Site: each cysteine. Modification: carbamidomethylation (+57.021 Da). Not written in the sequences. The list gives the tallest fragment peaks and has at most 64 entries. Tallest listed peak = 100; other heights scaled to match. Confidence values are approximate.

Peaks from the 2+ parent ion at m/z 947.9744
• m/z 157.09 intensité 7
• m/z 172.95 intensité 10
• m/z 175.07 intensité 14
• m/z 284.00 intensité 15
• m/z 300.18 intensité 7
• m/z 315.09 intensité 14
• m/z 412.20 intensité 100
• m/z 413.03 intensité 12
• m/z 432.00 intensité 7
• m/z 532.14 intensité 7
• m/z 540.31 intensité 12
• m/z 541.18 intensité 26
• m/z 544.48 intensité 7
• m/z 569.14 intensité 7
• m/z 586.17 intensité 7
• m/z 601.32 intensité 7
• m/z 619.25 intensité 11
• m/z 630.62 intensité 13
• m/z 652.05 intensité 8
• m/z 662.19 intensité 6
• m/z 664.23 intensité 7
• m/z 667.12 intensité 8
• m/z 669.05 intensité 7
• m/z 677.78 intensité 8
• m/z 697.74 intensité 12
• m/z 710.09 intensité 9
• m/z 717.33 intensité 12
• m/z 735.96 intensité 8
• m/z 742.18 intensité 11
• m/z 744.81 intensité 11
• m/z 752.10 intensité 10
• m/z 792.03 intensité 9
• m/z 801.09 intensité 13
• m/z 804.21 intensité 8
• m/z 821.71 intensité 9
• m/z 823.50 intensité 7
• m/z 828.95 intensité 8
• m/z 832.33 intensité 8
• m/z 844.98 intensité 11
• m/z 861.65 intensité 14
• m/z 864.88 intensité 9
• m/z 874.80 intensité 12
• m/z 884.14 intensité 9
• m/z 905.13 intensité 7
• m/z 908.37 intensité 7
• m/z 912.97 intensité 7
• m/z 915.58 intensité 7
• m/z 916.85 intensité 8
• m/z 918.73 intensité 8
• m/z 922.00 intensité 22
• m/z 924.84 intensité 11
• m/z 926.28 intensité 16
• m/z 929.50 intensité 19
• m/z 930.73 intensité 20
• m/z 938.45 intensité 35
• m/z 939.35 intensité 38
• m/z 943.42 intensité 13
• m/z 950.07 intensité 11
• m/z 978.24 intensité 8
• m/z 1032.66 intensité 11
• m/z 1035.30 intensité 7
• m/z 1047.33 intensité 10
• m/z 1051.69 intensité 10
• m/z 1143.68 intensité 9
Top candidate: RPGDDSLVGHYASGAPPAK
Match probability: 90%
Other possibilities: none
Molecular formula: C82H127N25O27 | Error: +0.5 ppm | Matched intensity: 26% | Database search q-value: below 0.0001 | Protein match: Paired amphipathic helix protein Sin3a (Sin3A, A0A0B4K765) | Residues: 881-899 | Taxon: Drosophila melanogaster | Residues the ladder does not order: R1-D5, S6-S13, G14-A15, P17-K19
Interpreted peaks: 315.09 is y3; 412.20 is y4; 413.03 is y4 iso1; 540.31 is y6; 541.18 is b5; 677.78 is y14++; 939.35 is p-H2O++

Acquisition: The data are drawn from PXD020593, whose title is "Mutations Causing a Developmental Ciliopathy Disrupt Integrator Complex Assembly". The study's record names Drosophila melanogaster and Homo sapiens. Sample details: strain: S2. The enzyme used for digestion was trypsin. What were the spectra measured on? Orbitrap Fusion. Fragment tolerance: 0.5 m/z.